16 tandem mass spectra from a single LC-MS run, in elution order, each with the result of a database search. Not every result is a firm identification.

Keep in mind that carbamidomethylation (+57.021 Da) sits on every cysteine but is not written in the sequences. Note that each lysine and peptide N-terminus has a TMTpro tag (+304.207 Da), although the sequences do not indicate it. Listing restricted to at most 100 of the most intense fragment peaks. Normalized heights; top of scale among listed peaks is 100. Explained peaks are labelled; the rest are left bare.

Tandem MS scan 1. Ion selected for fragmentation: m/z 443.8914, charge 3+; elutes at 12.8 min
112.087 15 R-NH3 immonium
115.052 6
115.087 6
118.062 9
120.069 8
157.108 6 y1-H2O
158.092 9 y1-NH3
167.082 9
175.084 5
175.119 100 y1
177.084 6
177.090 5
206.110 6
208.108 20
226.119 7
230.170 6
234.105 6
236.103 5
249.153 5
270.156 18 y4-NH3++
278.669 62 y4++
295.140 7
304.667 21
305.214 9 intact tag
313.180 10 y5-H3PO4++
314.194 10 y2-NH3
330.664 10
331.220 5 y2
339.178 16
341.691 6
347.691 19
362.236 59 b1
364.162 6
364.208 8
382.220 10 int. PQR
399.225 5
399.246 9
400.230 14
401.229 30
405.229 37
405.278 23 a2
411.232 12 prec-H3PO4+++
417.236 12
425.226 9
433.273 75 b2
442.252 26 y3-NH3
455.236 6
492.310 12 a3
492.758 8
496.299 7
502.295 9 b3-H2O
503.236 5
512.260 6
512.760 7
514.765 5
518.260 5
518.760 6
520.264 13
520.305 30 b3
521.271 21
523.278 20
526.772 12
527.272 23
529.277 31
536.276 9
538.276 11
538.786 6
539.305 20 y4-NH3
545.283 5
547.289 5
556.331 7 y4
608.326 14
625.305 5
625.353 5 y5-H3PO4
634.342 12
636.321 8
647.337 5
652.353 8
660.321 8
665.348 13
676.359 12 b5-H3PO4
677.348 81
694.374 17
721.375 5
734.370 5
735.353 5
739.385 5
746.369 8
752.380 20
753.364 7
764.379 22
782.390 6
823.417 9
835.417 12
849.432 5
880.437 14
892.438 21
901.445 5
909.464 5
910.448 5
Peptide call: GASSS(+79.97)PQRR
ID confidence: confident
PTMs: phosphorylation on S5 | Theoretical neutral mass: 1328.6523 Da

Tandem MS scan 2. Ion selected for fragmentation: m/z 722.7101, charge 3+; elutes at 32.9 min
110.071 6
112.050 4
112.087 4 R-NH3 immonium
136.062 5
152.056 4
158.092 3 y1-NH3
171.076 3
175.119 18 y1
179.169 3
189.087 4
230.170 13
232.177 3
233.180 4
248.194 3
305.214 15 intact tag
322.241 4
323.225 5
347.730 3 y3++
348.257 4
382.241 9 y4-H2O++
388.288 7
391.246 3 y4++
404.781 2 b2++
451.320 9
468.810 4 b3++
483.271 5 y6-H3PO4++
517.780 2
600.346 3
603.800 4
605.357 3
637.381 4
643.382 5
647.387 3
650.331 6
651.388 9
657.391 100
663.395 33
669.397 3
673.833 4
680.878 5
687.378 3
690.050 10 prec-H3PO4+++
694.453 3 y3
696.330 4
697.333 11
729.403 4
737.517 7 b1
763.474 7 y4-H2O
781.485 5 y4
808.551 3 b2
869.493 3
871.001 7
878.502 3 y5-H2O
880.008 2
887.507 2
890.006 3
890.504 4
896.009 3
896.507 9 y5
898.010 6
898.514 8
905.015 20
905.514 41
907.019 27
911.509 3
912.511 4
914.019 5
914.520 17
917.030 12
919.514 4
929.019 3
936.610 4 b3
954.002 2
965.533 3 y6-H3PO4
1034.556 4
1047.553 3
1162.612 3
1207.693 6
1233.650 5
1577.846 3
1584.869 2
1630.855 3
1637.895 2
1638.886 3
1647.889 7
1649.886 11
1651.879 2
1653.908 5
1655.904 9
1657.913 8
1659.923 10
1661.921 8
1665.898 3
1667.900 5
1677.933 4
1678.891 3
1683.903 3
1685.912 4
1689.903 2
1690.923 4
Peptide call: KAQS(+79.97)S(+79.97)DSSKR
ID confidence: likely
Also possible: KAQS(+79.97)SDS(+79.97)SKR (unlikely)
The fragments leave the site open.

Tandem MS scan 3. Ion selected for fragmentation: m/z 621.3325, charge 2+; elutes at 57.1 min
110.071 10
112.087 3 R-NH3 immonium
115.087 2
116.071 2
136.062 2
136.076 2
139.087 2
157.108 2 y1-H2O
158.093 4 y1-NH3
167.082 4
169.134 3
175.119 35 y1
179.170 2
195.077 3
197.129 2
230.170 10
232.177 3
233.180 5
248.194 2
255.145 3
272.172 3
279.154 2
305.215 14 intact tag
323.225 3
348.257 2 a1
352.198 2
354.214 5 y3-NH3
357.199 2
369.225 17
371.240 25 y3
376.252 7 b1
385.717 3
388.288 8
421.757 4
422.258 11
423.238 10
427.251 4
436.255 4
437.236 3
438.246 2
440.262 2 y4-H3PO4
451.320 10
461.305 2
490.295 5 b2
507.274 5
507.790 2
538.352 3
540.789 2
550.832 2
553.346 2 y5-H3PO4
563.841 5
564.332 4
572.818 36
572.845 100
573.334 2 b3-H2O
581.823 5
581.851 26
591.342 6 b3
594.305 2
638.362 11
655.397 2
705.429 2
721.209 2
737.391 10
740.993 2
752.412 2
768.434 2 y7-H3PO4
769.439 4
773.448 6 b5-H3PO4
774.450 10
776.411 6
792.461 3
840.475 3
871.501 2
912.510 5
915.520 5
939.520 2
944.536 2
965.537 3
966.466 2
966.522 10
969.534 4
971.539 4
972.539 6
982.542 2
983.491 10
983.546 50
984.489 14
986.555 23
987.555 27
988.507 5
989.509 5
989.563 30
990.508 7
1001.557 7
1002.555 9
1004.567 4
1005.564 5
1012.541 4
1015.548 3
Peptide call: ANTLS(+79.97)PVR
ID confidence: probable
PTMs: phosphorylation on S5 | Theoretical neutral mass: 1240.6501 Da

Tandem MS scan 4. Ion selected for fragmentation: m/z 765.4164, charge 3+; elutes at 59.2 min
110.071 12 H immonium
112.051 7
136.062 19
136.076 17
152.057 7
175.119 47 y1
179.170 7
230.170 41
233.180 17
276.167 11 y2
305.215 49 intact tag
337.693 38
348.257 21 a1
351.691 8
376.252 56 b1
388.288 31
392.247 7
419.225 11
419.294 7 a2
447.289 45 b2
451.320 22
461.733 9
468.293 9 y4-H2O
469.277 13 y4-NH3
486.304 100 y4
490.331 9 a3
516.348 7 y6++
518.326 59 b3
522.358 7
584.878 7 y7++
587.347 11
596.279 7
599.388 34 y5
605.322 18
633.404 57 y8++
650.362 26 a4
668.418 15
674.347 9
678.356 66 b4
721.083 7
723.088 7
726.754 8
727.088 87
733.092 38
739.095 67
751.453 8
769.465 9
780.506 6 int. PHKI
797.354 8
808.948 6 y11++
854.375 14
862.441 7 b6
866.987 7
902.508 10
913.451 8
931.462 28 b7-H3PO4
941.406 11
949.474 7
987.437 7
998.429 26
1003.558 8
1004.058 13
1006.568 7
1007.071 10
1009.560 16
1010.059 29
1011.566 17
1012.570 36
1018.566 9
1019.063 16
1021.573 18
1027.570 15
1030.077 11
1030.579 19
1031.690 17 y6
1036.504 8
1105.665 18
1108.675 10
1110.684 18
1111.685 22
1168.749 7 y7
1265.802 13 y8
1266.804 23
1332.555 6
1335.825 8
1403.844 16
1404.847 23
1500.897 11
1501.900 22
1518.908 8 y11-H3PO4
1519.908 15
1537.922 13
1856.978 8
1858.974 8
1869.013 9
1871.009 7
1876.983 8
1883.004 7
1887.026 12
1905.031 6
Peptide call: AAACPSS(+79.97)PHKIPLTR
ID confidence: confident
PTMs: phosphorylation on S7 | Theoretical neutral mass: 2293.2263 Da

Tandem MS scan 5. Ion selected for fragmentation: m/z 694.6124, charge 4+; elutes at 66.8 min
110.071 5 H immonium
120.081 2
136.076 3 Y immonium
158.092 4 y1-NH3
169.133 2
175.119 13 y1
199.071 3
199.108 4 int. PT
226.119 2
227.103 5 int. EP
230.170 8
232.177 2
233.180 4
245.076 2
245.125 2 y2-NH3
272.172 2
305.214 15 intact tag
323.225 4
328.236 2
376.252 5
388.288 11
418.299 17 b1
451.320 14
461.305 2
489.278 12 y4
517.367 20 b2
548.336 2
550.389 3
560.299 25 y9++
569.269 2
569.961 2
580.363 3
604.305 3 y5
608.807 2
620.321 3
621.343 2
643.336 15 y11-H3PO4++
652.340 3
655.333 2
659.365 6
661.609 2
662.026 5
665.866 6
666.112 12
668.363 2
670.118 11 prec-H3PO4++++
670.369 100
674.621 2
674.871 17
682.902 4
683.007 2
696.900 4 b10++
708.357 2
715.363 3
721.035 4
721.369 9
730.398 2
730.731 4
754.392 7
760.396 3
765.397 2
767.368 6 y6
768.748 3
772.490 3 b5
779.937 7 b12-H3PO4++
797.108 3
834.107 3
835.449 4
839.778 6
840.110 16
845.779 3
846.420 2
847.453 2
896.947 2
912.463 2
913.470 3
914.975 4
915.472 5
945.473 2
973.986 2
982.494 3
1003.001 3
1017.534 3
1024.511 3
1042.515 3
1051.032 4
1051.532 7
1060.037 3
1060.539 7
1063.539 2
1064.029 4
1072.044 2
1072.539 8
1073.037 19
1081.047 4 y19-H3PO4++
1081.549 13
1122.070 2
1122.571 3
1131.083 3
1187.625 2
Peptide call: LVPTGPTHREPS(+79.97)PVRYDNLSR
ID confidence: probable
PTMs: phosphorylation on S12 | Theoretical neutral mass: 2774.4190 Da

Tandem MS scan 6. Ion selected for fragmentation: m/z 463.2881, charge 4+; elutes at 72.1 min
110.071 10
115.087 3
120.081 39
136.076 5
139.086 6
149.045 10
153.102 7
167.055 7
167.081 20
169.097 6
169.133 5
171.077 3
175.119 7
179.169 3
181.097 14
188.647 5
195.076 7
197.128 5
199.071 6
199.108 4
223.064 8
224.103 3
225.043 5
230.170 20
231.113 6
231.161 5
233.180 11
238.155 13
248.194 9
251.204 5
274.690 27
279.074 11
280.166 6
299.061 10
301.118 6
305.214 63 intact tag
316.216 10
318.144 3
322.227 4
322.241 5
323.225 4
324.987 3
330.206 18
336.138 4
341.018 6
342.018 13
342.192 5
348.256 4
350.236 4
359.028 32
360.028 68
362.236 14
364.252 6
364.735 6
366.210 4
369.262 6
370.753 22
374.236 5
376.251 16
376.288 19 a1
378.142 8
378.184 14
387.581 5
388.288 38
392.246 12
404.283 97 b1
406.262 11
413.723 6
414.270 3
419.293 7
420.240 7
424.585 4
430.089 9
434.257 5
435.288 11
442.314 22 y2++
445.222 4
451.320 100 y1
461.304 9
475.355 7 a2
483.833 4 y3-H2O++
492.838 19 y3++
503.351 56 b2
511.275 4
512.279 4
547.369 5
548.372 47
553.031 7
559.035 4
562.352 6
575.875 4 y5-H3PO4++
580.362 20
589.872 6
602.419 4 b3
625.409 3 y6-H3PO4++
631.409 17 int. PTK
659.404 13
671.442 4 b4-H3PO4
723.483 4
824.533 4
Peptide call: VVVS(+79.97)PTKK
ID confidence: probable
PTMs: phosphorylation on S4 | Theoretical neutral mass: 1849.1260 Da

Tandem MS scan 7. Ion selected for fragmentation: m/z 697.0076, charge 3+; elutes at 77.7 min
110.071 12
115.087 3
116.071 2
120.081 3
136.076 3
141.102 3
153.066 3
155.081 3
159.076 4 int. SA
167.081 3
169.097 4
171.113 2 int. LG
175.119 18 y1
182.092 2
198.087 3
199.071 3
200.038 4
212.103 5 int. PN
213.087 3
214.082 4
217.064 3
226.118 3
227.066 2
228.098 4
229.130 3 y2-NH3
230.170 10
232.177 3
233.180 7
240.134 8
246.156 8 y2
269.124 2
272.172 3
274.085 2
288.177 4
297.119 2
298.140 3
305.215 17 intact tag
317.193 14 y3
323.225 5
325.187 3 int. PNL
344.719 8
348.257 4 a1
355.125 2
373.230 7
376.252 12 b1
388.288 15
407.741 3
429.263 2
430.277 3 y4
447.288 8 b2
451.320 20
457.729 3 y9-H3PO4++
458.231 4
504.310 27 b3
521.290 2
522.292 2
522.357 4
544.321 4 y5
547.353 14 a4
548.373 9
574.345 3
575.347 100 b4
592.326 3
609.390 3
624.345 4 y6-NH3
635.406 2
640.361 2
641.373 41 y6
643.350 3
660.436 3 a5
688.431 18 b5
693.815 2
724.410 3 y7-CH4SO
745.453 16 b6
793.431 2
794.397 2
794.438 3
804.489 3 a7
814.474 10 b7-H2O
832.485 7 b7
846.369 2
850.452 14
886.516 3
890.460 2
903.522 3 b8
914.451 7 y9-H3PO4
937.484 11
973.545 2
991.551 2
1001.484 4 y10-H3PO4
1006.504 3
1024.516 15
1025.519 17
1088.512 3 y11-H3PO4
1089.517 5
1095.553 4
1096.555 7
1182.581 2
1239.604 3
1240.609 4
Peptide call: AAGALGSASSGS(+79.97)M(+15.99)PNLAAR
ID confidence: probable
PTMs: phosphorylation on S12 and oxidation on M13 | Theoretical neutral mass: 2087.9996 Da

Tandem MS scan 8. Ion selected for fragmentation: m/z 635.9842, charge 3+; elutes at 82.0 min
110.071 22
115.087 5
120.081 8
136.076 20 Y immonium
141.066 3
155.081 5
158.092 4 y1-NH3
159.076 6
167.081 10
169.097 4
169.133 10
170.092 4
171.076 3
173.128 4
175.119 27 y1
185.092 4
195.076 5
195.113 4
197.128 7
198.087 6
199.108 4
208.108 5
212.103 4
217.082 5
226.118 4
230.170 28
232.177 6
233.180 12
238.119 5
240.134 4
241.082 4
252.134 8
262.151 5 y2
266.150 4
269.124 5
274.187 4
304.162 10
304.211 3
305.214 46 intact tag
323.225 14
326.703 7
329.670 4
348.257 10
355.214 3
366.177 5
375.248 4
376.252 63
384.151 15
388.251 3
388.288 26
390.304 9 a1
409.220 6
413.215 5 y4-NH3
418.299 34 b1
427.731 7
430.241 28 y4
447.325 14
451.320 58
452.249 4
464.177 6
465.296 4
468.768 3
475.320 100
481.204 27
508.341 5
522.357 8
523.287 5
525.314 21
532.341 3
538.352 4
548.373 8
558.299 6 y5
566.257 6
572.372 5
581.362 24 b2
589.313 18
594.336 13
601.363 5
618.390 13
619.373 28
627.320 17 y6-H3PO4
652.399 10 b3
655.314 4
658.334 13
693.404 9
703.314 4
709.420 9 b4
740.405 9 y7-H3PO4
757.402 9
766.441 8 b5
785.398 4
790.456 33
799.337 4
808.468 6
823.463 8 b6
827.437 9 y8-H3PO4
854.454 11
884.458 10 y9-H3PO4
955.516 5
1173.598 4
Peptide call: IYAGGGTGSLS(+79.97)QPASR
ID confidence: confident
PTMs: phosphorylation on S11 | Theoretical neutral mass: 1904.9318 Da

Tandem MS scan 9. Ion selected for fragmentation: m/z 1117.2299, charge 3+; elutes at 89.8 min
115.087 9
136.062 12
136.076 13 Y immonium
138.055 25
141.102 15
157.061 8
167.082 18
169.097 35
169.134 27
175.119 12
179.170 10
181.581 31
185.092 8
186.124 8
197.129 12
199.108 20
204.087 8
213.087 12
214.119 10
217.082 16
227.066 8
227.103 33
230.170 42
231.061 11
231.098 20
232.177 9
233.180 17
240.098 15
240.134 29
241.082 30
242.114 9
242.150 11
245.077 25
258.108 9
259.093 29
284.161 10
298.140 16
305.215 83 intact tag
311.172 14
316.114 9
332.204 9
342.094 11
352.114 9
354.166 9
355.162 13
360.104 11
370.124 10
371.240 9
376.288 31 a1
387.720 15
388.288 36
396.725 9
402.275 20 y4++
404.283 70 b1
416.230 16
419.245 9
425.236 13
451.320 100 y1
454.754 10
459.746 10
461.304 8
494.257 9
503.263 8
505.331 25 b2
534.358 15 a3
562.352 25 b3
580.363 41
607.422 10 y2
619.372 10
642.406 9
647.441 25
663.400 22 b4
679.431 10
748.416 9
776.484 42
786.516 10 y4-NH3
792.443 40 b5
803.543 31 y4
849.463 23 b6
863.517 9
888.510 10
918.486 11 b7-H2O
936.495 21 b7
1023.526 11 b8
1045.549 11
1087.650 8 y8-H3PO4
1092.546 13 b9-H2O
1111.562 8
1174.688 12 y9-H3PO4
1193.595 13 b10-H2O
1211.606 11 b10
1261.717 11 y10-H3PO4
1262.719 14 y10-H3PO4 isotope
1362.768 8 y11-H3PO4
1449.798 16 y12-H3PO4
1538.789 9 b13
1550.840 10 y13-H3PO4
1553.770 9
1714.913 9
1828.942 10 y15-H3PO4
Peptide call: VTGTEGSSSTLVDYTSTSSTGGS(+79.97)PVRK
ID confidence: probable
Also possible: VTGTEGSSSTLVDYTSTSST(+79.97)GGSPVRK (unlikely)
The fragments leave the site open.
PTMs: phosphorylation on S23 | Theoretical neutral mass: 3348.6583 Da

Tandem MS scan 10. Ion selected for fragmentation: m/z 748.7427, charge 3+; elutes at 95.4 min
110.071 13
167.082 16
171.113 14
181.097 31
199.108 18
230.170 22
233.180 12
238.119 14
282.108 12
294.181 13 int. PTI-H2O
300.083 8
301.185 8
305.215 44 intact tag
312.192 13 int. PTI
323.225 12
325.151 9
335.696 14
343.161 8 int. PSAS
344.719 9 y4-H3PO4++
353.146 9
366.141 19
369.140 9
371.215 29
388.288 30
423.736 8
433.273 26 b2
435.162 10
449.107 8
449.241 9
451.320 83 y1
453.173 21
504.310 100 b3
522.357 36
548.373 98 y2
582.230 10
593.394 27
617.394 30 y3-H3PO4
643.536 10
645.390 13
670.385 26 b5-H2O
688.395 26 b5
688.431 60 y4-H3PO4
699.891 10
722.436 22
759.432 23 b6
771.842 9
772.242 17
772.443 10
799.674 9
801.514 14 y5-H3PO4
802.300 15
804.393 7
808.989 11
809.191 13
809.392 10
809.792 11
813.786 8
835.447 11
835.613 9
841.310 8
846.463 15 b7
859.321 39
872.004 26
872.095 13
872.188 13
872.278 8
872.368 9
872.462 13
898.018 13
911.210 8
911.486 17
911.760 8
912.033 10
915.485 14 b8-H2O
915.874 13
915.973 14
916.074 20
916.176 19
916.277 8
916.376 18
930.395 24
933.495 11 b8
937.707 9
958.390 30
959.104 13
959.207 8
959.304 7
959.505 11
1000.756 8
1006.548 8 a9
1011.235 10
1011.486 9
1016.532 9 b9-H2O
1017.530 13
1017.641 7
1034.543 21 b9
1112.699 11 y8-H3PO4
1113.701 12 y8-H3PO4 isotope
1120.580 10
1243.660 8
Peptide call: GAAPSASSTPTIIAS(+79.97)PK
ID confidence: confident
PTMs: phosphorylation on S15 | Theoretical neutral mass: 2243.2060 Da

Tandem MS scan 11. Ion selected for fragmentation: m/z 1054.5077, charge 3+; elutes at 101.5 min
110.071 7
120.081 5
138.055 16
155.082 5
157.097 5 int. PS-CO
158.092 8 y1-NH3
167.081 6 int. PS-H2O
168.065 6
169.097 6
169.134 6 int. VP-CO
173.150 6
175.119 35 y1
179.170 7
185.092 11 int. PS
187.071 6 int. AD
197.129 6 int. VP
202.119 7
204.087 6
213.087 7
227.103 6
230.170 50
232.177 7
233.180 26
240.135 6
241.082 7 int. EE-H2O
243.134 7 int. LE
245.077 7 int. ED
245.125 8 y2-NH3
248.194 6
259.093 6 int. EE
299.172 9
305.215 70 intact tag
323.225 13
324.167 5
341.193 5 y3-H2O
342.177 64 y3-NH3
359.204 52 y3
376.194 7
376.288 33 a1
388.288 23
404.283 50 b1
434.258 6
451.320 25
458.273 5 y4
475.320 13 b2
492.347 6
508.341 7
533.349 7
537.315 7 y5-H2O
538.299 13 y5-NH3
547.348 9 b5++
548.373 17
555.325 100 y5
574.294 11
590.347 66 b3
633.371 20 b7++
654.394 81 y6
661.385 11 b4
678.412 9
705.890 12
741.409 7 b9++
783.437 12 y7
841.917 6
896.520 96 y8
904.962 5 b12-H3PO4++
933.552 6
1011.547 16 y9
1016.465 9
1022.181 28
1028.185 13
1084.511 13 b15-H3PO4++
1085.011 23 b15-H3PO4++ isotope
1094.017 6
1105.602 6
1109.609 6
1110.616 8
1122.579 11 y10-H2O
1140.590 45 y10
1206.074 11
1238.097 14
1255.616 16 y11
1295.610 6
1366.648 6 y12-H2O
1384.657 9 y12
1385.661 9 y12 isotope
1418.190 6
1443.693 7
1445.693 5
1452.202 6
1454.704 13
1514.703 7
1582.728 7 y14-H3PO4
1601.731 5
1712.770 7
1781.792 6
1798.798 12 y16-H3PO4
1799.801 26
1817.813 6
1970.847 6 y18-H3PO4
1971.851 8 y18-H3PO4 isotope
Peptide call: VADAKGDSES(+79.97)EEDEDLEVPVPSR
ID confidence: probable
Also possible: VADAKGDS(+79.97)ESEEDEDLEVPVPSR (unlikely)
The fragments leave the site open.
PTMs: phosphorylation on S10 | Theoretical neutral mass: 3160.4946 Da

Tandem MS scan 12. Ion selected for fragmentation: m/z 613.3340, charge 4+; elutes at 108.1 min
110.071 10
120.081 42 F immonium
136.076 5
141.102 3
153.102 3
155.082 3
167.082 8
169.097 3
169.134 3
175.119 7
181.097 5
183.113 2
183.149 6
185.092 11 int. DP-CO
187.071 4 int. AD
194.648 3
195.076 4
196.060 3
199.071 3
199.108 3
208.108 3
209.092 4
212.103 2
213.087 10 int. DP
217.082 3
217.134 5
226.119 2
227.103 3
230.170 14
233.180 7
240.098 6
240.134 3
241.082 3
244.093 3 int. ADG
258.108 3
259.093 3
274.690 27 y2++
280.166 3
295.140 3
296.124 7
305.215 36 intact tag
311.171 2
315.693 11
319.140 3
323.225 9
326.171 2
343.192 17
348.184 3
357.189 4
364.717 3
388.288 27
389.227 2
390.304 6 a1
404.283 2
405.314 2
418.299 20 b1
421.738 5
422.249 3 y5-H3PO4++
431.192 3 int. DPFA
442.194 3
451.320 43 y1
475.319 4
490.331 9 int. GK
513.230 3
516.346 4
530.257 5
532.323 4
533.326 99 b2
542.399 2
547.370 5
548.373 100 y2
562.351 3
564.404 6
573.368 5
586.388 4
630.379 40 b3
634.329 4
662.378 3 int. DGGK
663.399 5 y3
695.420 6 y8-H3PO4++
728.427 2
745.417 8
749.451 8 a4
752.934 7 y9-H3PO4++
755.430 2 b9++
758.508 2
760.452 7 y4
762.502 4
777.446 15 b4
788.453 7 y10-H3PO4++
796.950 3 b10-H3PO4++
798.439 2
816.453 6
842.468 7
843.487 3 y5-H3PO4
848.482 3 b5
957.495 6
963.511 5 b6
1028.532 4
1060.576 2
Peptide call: LDPFADGGKT(+79.97)PDPK
ID confidence: confident
PTMs: phosphorylation on T10 | Theoretical neutral mass: 2449.3076 Da

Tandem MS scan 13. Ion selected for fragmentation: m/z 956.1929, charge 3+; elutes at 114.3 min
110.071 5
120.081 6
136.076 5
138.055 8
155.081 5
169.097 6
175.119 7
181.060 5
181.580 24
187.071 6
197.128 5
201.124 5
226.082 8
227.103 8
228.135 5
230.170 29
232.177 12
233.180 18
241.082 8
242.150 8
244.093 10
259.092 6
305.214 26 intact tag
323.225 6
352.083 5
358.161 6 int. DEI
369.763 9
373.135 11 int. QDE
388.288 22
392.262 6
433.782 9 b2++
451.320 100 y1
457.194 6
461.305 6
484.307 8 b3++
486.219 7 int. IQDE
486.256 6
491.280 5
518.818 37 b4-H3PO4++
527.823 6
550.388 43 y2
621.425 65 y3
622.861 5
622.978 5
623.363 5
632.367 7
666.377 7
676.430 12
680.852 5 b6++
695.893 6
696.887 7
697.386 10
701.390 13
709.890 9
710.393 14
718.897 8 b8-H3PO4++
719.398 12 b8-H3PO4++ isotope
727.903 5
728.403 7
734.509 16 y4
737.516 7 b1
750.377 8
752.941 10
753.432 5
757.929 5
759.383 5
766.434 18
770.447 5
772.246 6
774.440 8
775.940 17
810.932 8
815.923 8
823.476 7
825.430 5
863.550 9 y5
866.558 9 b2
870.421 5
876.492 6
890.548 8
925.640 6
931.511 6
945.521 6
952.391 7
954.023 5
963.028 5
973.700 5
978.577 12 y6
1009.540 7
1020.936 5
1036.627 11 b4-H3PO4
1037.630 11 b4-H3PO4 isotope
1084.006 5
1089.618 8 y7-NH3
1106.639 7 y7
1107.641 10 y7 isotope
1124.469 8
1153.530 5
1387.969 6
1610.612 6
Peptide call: KETS(+79.97)PESSLIQDEIAVK
ID confidence: probable
PTMs: phosphorylation on S4 | Theoretical neutral mass: 2865.5558 Da

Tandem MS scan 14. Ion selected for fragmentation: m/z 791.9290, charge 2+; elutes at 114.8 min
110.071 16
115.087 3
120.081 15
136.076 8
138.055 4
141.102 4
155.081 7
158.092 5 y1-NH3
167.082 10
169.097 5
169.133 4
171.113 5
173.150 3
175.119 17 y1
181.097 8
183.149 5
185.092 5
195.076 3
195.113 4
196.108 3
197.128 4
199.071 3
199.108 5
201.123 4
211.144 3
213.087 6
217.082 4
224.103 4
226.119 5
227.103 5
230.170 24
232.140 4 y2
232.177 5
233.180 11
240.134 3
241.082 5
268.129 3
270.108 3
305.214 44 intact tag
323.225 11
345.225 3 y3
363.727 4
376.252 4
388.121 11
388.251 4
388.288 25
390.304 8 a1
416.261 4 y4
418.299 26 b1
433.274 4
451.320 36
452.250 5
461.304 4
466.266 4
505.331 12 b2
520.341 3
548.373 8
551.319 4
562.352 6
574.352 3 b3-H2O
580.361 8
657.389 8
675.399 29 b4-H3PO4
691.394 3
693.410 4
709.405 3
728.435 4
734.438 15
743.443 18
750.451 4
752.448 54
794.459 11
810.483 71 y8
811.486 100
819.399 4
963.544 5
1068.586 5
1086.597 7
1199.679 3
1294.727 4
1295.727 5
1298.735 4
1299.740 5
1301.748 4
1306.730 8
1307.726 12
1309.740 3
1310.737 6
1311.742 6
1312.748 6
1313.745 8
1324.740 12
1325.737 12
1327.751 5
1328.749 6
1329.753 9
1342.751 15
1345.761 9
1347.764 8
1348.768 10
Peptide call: LSST(+79.97)PPLSALGR
ID confidence: possible
Also possible: LSS(+79.97)TPPLSALGR (possible)
The fragments leave the site open.

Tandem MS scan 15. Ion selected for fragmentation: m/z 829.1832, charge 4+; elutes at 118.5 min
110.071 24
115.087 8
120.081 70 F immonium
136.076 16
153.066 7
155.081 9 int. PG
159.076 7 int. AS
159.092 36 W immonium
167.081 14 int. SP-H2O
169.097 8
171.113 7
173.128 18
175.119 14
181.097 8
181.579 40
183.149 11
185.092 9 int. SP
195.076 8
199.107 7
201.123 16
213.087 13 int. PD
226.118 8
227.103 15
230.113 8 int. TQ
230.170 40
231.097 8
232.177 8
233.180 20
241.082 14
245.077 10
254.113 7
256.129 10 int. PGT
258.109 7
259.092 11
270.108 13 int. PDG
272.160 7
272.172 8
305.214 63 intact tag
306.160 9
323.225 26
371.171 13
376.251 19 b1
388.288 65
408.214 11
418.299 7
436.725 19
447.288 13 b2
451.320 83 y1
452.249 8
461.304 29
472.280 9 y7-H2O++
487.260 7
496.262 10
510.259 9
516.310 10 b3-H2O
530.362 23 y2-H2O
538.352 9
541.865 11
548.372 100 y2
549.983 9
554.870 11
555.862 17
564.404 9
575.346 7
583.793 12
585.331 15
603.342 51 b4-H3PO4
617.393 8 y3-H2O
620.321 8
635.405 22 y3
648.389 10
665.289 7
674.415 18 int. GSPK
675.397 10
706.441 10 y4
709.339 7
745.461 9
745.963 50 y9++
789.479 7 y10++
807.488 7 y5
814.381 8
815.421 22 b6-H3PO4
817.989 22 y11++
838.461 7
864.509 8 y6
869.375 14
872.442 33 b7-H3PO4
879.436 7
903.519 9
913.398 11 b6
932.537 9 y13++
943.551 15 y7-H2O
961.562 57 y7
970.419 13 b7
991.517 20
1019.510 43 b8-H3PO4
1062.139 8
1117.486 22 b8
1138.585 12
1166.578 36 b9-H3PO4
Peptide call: AASS(+79.97)PDGFFWTQGSPKPGTASPK
ID confidence: possible
Also possible: AAS(+79.97)SPDGFFWTQGSPKPGTASPK (possible)
The fragments leave the site open.

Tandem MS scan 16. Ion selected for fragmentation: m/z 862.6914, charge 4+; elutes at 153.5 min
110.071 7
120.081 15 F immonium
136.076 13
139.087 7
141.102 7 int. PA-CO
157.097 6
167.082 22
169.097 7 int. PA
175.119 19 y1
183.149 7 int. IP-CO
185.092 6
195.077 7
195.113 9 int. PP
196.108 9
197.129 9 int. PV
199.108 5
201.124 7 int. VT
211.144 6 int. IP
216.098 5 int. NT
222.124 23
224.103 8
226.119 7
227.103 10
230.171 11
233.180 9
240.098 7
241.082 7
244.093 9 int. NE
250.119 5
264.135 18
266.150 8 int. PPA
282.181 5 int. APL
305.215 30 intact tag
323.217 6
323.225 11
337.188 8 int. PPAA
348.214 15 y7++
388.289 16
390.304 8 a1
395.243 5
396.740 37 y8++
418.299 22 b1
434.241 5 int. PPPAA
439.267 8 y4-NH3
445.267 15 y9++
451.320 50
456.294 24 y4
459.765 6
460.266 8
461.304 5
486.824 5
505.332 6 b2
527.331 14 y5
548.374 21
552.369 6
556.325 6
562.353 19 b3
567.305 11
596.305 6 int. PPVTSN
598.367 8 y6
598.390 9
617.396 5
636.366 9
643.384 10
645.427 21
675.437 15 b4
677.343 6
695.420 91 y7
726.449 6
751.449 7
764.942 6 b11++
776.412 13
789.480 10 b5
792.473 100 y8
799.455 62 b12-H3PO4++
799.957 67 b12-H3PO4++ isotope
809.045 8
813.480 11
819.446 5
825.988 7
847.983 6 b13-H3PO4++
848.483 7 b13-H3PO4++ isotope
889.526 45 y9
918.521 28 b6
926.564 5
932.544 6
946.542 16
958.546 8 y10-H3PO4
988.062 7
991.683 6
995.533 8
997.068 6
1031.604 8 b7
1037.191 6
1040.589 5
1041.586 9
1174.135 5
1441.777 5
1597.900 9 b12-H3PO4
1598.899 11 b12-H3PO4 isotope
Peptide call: LSGINEIPRPFS(+79.97)PPVTSNTS(+79.97)PPPAAPLAR
ID confidence: probable
Also possible: LSGINEIPRPFS(+79.97)PPVTS(+79.97)NTSPPPAAPLAR (unlikely); LSGINEIPRPFS(+79.97)PPVT(+79.97)SNTSPPPAAPLAR (unlikely)
The fragments leave the site open.
PTMs: phosphorylation on S12 and phosphorylation on S20 | Theoretical neutral mass: 3446.7325 Da

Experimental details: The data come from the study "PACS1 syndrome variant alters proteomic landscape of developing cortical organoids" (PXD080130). The sample analysed here came from Homo sapiens. The sample: material: cortical organoids. The enzyme used for digestion was trypsin. Instrument used: Orbitrap Fusion Lumos. Fragmentation used: HCD.